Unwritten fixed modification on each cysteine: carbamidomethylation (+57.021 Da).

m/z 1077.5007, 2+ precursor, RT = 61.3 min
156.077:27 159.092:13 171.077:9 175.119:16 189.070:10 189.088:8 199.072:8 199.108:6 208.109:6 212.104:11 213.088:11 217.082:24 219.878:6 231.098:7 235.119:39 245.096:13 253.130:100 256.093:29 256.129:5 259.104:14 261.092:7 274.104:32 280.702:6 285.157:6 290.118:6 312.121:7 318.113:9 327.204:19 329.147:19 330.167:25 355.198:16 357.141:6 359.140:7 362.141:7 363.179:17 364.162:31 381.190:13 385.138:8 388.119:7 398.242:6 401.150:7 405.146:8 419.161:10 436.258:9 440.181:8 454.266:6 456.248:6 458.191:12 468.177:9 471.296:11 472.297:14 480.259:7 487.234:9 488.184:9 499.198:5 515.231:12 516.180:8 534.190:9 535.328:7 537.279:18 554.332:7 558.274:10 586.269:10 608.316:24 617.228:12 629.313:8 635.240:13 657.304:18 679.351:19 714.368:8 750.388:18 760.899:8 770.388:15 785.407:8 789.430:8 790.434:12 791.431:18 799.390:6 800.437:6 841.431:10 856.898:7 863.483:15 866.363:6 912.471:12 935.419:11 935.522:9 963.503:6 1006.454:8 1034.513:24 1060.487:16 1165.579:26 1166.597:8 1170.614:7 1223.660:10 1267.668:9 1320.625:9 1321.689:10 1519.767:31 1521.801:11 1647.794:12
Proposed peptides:
#1 N(deam)TGMETPTGVCAALAAAGVQPH (firm, 99%)
Modified residues: deamidation on N1
Calculated monoisotopic mass: 2152.9881 Da
Precursor mass error: -0.6 ppm
Share of listed intensity explained: 51%
Taxon: Homo sapiens
Neutral mass: 2152.987 Da
Residues the ladder does not order: N1-T2, P7-T8, G9-V10, C11-A13
Peak labels:
y1: 156.077
a2: 189.088
b2-18: 199.072
b2: 217.082
y2-18: 235.119
y2: 253.130
b3-18: 256.093
internal PTG: 256.129
b3: 274.104
internal GVQ: 285.157
internal TGM: 290.118
internal GME: 318.113
internal AALA: 327.204
internal PTGV: 355.198
internal MET: 362.141
y3-18: 363.179
y3-17: 364.162
y3: 381.190
b4-17: 388.119
b4: 405.146
internal TGME: 419.161
y4: 480.259
internal PTGVC: 515.231
b5-18: 516.180
b5: 534.190
y5: 537.279
internal PTGVCA: 586.269
y6: 608.316
b6-18: 617.228
b6: 635.240
y7: 679.351
y8: 750.388
y9: 863.483
y12: 1165.579
y14: 1321.689
y16: 1519.767

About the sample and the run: Sample: Homo sapiens. Experimental condition: clinical group: histologically normal; time: adult; material: monocytes; extract: basic reversed-phase peptide fractionation; method: basic reversed-phase fractionation, LTQ Orbitrap Elite; fraction: 27. Peptide fragmentation: HCD.